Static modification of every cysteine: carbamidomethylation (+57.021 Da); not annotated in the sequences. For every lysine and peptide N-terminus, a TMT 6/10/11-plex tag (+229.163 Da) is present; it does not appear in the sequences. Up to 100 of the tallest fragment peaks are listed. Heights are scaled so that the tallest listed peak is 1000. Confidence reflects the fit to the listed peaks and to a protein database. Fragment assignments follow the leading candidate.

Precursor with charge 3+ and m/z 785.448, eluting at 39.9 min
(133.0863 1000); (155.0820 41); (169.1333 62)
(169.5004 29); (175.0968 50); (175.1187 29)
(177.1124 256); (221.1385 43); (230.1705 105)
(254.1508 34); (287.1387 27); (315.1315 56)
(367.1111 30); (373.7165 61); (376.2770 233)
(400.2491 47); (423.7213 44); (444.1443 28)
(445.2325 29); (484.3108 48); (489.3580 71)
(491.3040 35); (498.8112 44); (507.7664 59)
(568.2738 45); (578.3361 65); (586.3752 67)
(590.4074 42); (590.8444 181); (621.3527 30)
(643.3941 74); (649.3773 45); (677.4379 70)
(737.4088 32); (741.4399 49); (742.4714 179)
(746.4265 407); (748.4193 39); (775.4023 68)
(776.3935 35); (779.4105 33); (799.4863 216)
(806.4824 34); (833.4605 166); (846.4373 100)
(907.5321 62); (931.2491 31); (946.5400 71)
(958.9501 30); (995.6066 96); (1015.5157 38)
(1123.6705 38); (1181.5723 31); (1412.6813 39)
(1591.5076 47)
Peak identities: {"tag ion": 230.1705, "internal VGP": 254.1508, "internal QGE": 315.1315, "y5^2+": 373.7165, "y1": 376.2770, "y2": 491.3040, "y3": 578.3361, "b4": 586.3752, "b5": 643.3941, "y4": 649.3773, "b6": 742.4714, "y5": 746.4265, "b7": 799.4863, "y6": 833.4605, "y7": 946.5400, "b9": 995.6066, "b10": 1123.6705}
Best hit: LTAAGVGPVQGEVLSPASDK (confidence 99%)
Mods: only the fixed ones
Monoisotopic mass: 2353.3259 Da
Share of listed intensity explained: 40%
Backbone bonds with an ion: 13 of 19
Source protein: Erythrocyte membrane protein band 4.1 like 1 (Epb41l1, E9PV14)
Protein positions: 699-718

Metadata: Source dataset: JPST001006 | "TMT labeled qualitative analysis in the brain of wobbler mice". The biological material was derived from Mus musculus. Conditions of this sample: material: brain; tmt mix: wobbler and wild type; fraction: 12. Proteins were proteolysed with trypsin. Run on Q Exactive.